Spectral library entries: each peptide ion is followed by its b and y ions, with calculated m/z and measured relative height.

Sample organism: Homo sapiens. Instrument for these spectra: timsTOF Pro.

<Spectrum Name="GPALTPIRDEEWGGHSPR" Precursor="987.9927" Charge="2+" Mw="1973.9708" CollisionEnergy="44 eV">
<Mz>272.172 359.204 440.250 496.263 610.306 921.515 1054.470 1179.600</Mz>
<ab>1000 608 451 255 726 863 471 196</ab>
<annotation>"y2" "y3" "b5" "y4" "y6" "b9" "y9" "b11"</annotation>
</Spectrum>

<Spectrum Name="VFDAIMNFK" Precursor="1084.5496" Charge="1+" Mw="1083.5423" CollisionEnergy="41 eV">
<Mz>362.171 408.224 433.208 539.265 652.349 677.333 723.386 791.376 838.413 938.444</Mz>
<ab>641 513 641 590 385 539 1000 718 590 923</ab>
<annotation>"b3" "y3" "b4" "y4" "y5" "b6" "y6" "b7" "y7" "b8"</annotation>
</Spectrum>

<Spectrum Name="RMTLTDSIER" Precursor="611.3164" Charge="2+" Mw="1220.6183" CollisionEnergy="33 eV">
<Mz>502.281 504.278 603.328 619.305 718.355 720.352 918.471 934.484 1047.514 1065.525</Mz>
<ab>133 1000 280 307 787 733 480 160 507 373</ab>
<annotation>"b4" "y4" "b5" "y5" "b6" "y6" "b8" "y8" "b9" "y9"</annotation>
</Spectrum>

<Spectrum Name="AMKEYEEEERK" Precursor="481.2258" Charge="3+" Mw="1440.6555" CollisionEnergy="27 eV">
<Mz>303.214 331.180 345.674 410.196 432.257 460.222 491.727 556.249 561.299 620.296 623.286 648.282 685.816 690.342 752.328 819.384 982.448 1111.490 1239.585</Mz>
<ab>475 271 320 426 475 295 361 467 517 1000 82 475 598 246 312 385 180 565 172</ab>
<annotation>"y2" "b3" "y5 2+" "y6 2+" "y3" "b4" "y7 2+" "y8 2+" "y4" "y9 2+" "b5" "b10 2+" "y10 2+" "y5" "b6" "y6" "y7" "y8" "y9"</annotation>
</Spectrum>

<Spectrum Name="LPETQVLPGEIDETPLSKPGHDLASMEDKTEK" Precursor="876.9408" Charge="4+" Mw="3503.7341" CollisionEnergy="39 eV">
<Mz>276.155 377.203 441.234 505.298 569.293 576.284 620.325 668.361 779.364 781.445 843.412 878.498 880.408 886.928 935.520 943.470 967.440 974.517 991.996 1038.477 1042.520 1051.554 1064.562 1107.041 1151.561 1164.555 1177.597 1177.646 1221.097 1266.588 1314.129 1362.655 1583.285</Mz>
<ab>193 140 386 415 544 292 64 895 672 766 135 287 281 438 146 193 304 298 1000 64 64 222 193 386 257 380 357 58 76 58 257 240 58</ab>
<annotation>"y2" "y3" "b4" "y4" "b5" "y10 2+" "y5" "b6" "y14 2+" "b7" "y15 2+" "b8" "y7" "y16 2+" "b9" "y17 2+" "y8" "b18 2+" "y18 2+" "y9" "y19 2+" "b20 2+" "b10" "y20 2+" "y10" "y21 2+" "b22 2+" "b11" "y22 2+" "y11" "y24 2+" "y25 2+" "y29 2+"</annotation>
</Spectrum>

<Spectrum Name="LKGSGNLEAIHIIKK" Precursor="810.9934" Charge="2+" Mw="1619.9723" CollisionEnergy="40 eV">
<Mz>275.208 299.208 386.240 388.292 501.376 557.304 638.435 799.431 822.556</Mz>
<ab>147 750 662 1000 309 603 603 382 177</ab>
<annotation>"y2" "b3" "b4" "y3" "y4" "b6" "y5" "b8" "y7"</annotation>
</Spectrum>

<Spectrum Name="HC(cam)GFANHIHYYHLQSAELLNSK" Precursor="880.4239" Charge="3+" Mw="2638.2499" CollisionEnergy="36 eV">
<Mz>234.145 298.097 348.188 355.118 461.272 469.208 502.187 537.738 573.224 574.356 619.270 620.338 700.801 701.870 703.398 769.331 774.436 783.402 824.326 825.873 851.931 861.468 889.902 908.473 989.526 1033.458 1034.024 1069.542 1090.000 1146.542 1171.587 1203.563 1237.532 1239.669 1251.603</Mz>
<ab>761 1000 734 584 389 230 460 389 186 389 628 336 451 292 212 186 354 628 203 301 221 230 230 310 504 708 345 504 566 195 115 186 89 203 239</ab>
<annotation>"y2" "b2" "y3" "b3" "y4" "b8 2+" "b4" "b9 2+" "b5" "y5" "b10 2+" "y11 2+" "b11 2+" "y12 2+" "y6" "b12 2+" "y7" "y13 2+" "b7" "b13 2+" "y14 2+" "y8" "b14 2+" "y15 2+" "y9" "b17 2+" "y17 2+" "y18 2+" "b18 2+" "b19 2+" "y20 2+" "b20 2+" "b10" "y11" "y21 2+"</annotation>
</Spectrum>

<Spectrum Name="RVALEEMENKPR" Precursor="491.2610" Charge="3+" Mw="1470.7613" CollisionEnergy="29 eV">
<Mz>256.177 272.172 322.180 327.214 387.700 400.267 415.215 440.298 452.221 514.310 569.341 608.803 643.352 698.383 774.393 829.424 903.435 958.466 1032.478</Mz>
<ab>288 353 611 647 712 331 554 381 439 734 410 302 935 1000 489 583 72 317 173</ab>
<annotation>"b2" "y2" "y5 2+" "b3" "y6 2+" "y3" "b7 2+" "b4" "y7 2+" "y4" "b5" "y10 2+" "y5" "b6" "y6" "b7" "y7" "b8" "y8"</annotation>
</Spectrum>

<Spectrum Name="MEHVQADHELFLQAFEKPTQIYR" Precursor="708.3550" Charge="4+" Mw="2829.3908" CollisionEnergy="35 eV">
<Mz>389.216 398.149 451.266 539.225 579.325 591.319 595.767 625.276 626.838 669.301 690.867 747.409 777.425 789.872 811.340 820.943 877.485 905.520 1034.563 1077.442</Mz>
<ab>284 580 114 773 250 114 1000 239 364 693 705 125 773 114 125 420 614 477 250 455</ab>
<annotation>"y6 2+" "b3" "y3" "b9 2+" "y4" "y9 2+" "b10 2+" "b5" "y10 2+" "b11 2+" "y11 2+" "y12 2+" "y6" "b13 2+" "b7" "y13 2+" "y14 2+" "y7" "y8" "b9"</annotation>
</Spectrum>

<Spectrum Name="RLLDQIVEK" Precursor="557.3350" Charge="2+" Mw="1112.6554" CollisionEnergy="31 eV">
<Mz>270.192 276.155 375.224 383.277 488.308 498.303 616.366 626.362 731.393 739.446 838.515 844.477 957.562 967.557</Mz>
<ab>92 207 268 306 89 1000 94 574 56 495 291 56 122 258</ab>
<annotation>"b2" "y2" "y3" "b3" "y4" "b4" "y5" "b5" "y6" "b6" "b7" "y7" "y8" "b8"</annotation>
</Spectrum>

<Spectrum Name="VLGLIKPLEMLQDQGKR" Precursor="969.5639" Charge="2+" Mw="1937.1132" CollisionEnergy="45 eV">
<Mz>270.181 383.265 488.294 496.349 624.444 731.379 975.504 1314.683</Mz>
<ab>421 491 1000 386 386 474 193 790</ab>
<annotation>"b3" "b4" "y4" "b5" "b6" "y6" "y8" "y11"</annotation>
</Spectrum>